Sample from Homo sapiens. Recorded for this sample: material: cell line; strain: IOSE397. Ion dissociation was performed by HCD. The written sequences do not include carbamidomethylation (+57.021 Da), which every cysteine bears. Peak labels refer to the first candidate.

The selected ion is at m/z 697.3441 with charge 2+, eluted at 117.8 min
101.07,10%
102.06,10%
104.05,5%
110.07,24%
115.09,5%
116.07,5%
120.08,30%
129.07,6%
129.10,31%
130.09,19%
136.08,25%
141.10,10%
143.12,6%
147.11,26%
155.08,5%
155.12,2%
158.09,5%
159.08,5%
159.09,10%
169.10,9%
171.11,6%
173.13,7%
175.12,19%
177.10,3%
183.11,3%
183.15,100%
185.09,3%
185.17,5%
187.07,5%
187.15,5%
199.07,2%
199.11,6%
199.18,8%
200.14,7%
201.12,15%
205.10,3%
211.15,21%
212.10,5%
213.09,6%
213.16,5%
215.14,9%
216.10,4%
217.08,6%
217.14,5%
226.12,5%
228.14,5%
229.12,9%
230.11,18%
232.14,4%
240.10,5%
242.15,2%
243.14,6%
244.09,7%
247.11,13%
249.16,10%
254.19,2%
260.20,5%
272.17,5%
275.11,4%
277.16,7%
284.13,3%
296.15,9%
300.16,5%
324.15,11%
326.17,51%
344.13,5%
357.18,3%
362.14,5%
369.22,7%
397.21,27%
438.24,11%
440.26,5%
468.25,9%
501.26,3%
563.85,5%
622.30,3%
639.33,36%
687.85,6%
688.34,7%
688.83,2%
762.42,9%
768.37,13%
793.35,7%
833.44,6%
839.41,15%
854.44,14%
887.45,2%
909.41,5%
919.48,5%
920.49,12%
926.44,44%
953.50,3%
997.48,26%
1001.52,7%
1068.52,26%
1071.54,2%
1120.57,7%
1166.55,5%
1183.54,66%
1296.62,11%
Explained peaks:
  175.12 y1
  639.33 y5
  768.37 y6
  839.41 y7
  926.44 y8
  997.48 y9
  1068.52 y10
  1183.54 y11
  211.15 b2
  326.17 b3
  397.21 b4
  468.25 b5
  158.09 y1-NH3
  622.30 y5-NH3
  909.41 y8-NH3
  183.15 a2
  369.22 a4
  440.26 a5
  688.34 precursor-H2O^2+
  688.83 precursor-NH3^2+
  159.08 AS internal
  177.10 GF-CO internal
  187.07 DA internal
  201.12 ID-CO internal
  205.10 GF internal
  212.10 AAS-H2O internal
  229.12 ID internal
  230.11 AAS internal
  300.16 IDA internal
  102.06 E immonium
  120.08 F immonium
  136.08 Y immonium
Ranking:
  PIDAASAEPYGFR, probability 0.99
Elemental formula: C63H92N16O20 | Calculated monoisotopic mass: 1392.6674 Da | Protein: Microtubule-associated protein 1B (MAP1B, P46821) | Protein positions: 1821-1833 | Taxon: Homo sapiens | Observed mass: 1392.674 Da